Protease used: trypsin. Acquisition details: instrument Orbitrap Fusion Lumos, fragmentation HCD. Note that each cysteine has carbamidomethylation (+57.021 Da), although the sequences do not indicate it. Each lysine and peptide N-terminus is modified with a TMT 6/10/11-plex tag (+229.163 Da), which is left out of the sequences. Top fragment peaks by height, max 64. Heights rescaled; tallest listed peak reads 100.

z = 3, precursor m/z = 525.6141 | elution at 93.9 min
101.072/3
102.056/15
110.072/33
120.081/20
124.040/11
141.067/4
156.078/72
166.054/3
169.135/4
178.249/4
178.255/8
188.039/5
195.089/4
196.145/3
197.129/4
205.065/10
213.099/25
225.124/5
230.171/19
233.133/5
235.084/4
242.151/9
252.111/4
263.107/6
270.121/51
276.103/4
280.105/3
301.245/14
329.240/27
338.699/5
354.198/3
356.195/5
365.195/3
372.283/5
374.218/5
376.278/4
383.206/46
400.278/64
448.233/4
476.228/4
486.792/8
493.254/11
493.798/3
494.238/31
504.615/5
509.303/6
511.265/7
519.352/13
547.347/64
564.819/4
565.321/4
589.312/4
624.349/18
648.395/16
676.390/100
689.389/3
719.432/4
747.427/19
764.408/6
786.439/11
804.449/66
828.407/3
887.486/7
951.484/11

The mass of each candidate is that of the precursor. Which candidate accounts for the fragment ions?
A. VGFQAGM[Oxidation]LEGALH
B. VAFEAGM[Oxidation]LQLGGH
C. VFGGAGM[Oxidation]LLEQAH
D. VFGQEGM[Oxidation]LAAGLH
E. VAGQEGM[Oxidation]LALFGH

VAFEAGM[Oxidation]LQLGGH, choice B. Totals of matched b and y ions: 2 for A, 14 for B, 2 for C, 2 for D and 4 for E.

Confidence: 0.99
Labelled peaks: 101.072 = imm(Q) | 102.056 = imm(E) | 110.072 = imm(H) | 120.081 = imm(F) | 156.078 = y(1) | 195.089 = y(2)-H2O | 205.065 = GM[Oxidation] internal | 213.099 = y(2) | 230.171 = cleaved tag | 242.151 = LQ internal | 252.111 = y(3)-H2O | 270.121 = y(3) | 276.103 = AGM[Oxidation] internal | 301.245 = a(1) | 329.240 = b(1) | 356.195 = QLGG internal | 365.195 = y(4)-H2O | 372.283 = a(2) | 383.206 = y(4) | 400.278 = b(2) | 494.238 = y(5)-NH3 | 511.265 = y(5) | 519.352 = a(3) | 547.347 = b(3) | 624.349 = y(6) | 648.395 = a(4) | 676.390 = b(4) | 719.432 = a(5) | 747.427 = b(5) | 764.408 = y(8)-CH4SO | 786.439 = b(6)-H2O | 804.449 = b(6) | 828.407 = y(8) | 887.486 = b(7)-CH4SO | 951.484 = b(7)